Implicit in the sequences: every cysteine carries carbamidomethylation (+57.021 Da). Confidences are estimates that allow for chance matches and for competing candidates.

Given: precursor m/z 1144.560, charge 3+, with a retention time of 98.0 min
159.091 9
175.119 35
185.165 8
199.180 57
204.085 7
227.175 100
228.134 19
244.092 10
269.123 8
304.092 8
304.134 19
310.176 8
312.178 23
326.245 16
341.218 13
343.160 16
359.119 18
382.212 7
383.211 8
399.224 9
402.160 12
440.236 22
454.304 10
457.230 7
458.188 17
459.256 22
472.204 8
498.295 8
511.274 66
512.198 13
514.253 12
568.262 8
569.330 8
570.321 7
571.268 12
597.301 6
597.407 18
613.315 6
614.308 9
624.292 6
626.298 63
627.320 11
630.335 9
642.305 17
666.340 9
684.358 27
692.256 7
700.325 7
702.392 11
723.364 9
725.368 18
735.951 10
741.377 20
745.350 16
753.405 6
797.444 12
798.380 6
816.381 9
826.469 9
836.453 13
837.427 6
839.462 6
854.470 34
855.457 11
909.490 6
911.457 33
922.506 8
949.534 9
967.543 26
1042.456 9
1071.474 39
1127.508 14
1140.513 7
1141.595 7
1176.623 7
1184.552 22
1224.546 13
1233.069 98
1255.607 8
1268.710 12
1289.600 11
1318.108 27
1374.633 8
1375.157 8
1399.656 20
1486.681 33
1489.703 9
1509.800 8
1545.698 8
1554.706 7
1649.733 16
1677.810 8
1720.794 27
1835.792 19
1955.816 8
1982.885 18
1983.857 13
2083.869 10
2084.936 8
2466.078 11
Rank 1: ILVQDDLGLPNGLTFDAYSSQLCWVDAGAHR
Estimated probability: 99%
Modifications: only the fixed ones
Elemental formula: C152H231N41O48S
Calculated monoisotopic mass: 3430.6616 Da
Matched intensity: 69%
Bond coverage: 26 of 30
Organism: Bos taurus
Observed mass: 3430.658 Da
Peak labels: 159.091 W immonium | 175.119 y1 | 199.180 a2 | 227.175 b2 | 228.134 VQ internal | 244.092 QD internal | 269.123 PNG internal | 312.178 y2 | 326.245 b3 | 341.218 LVQ internal | 343.160 VQD internal | 359.119 QDD internal | 383.211 y3 | 399.224 DLGL internal | 440.236 y4 | 454.304 b4 | 458.188 VQDD internal | 472.204 QDDL internal | 511.274 y5 | 569.330 b5 | 626.298 y6 | 666.340 b6-H2O | 684.358 b6 | 700.325 y12++ | 725.368 y7 | 797.444 b7 | 816.381 y14-H2O++ | 826.469 a8 | 836.453 b8-H2O | 837.427 b8-NH3 | 854.470 b8 | 911.457 y8 | 949.534 b9-H2O | 967.543 b9 | 1042.456 y18++ | 1071.474 y9 | 1127.508 y20++ | 1184.552 y10 | 1224.546 y22-NH3++ | 1233.069 y22++ | 1289.600 y23++ | 1318.108 y24++ | 1399.656 y12 | 1486.681 y13 | 1489.703 y27++ | 1649.733 y14 | 1720.794 y15 | 1835.792 y16 | 1982.885 y17

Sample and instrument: Taxonomy: Bos taurus. Frozen pituitary tissue was bead-homogenised and the protein extracted, then digested with the PreOmics iST kit. Label-free LC-MS/MS used an M-Class UPLC coupled to a Q Exactive HF-X in random order. Proteins were quantified with MaxQuant. Conditions of this sample: material: anterior pituitary; treatment: high plane of nutrition; time: 21 weeks of age. The sample was digested using trypsin. Peptides were fragmented with HCD.